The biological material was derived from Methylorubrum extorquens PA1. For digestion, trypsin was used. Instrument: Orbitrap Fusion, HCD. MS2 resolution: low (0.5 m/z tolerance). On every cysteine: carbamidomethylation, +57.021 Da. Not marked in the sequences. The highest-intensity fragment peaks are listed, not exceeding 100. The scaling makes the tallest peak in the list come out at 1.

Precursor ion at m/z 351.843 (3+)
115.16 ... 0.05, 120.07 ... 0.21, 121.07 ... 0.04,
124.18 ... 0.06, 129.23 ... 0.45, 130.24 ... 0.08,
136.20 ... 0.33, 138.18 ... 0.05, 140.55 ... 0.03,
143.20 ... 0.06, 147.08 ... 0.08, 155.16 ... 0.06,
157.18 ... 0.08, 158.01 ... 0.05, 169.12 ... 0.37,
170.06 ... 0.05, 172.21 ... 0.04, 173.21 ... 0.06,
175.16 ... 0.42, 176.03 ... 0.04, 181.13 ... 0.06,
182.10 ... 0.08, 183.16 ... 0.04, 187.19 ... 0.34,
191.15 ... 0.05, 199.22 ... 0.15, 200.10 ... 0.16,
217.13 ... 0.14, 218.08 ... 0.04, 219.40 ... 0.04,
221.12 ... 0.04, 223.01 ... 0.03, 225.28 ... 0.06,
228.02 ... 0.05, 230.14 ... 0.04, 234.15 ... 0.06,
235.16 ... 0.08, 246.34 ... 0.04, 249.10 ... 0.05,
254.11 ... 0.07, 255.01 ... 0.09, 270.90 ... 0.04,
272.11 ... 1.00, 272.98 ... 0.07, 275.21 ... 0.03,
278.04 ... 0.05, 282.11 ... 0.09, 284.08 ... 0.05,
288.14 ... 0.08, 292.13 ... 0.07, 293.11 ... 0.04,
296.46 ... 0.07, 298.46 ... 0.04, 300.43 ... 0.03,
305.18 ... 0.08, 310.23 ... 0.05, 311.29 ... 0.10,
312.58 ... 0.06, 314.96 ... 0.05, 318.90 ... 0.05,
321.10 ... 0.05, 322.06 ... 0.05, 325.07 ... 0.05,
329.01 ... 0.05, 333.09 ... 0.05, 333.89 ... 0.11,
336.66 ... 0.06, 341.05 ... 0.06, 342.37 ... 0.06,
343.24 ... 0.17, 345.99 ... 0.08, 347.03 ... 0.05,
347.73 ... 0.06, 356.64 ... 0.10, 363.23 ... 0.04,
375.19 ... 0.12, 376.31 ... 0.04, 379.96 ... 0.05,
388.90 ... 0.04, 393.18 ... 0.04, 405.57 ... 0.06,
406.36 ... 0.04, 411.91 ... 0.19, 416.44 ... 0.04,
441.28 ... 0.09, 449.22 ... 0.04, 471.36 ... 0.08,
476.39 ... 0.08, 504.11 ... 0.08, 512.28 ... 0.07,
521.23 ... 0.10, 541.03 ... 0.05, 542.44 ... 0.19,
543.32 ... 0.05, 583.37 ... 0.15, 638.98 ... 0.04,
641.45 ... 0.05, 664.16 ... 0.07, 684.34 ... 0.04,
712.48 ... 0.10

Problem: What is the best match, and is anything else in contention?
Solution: LMPEAAHER, 98%

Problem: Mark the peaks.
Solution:
| m/z | ion |
|---|---|
| 157.18 | y1-H2O |
| 175.16 | y1 |
| 217.13 | a2 |
| 272.11 | b5++ |
| 356.64 | y6++ |
| 441.28 | y3 |
| 512.28 | y4 |
| 542.44 | b5 |
| 543.32 | b5 iso1 |
| 583.37 | y5 |
| 712.48 | y6 |

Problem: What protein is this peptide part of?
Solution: O-antigen ligase-related domain-containing protein (TK0001_3573, A0A2N9AS33), residues 267 to 275; number of other genes with the same peptide: 2.